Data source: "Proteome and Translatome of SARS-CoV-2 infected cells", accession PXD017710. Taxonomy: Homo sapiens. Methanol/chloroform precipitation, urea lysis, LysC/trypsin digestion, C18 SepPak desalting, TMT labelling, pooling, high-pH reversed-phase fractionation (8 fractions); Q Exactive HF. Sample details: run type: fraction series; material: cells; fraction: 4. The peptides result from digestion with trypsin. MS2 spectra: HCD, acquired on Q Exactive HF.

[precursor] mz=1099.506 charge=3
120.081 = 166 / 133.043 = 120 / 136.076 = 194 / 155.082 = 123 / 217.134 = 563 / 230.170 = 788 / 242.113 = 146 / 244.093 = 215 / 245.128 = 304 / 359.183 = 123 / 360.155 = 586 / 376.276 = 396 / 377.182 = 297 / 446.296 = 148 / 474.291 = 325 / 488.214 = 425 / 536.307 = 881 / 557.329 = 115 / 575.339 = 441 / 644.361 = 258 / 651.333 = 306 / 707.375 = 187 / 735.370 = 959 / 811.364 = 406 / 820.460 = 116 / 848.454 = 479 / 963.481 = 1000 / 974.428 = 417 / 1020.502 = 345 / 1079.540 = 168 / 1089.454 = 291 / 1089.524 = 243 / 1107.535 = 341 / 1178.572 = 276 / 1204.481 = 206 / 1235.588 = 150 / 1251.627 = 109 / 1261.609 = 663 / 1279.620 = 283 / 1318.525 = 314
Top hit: (tmt)-PFTC(cam)LDGSATIPFDQVNDDYC(cam)DC(cam)K(tmt)
Certainty: 99%
Formula: C136[13C]8H216N32[15N]2O48S3; Explained intensity: 92%; Bond coverage: 17 of 23; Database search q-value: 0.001; Source protein: Glucosidase 2 subunit beta (PRKCSH, P14314); Location: 36-59; Taxon: Homo sapiens; Observed mass: 3295.496 Da; Residues the ladder does not order: P1-F2, I11-V16
Ion assignments:
ion	m/z
b6	963.48
b4	735.37
y2	536.31
intact tag	230.17
b10-H2O	1261.61
int PFD	360.16
int PF-CO	217.13
b5	848.45
b3	575.34
int PFDQ	488.21
y5	974.43
y4	811.36
y1	376.28
b7	1020.50
b8	1107.54
b2	474.29
y8	1318.53
y3	651.33
int PF	245.13
y6	1089.45
b10	1279.62
b9	1178.57
b8-H2O	1089.52
int DQ	244.09
y7	1204.48
imm(Y)	136.08
a4	707.38
a8	1079.54
imm(F)	120.08
a2	446.30
imm(C(cam))	133.04
a5	820.46
b3-H2O	557.33
a10	1251.63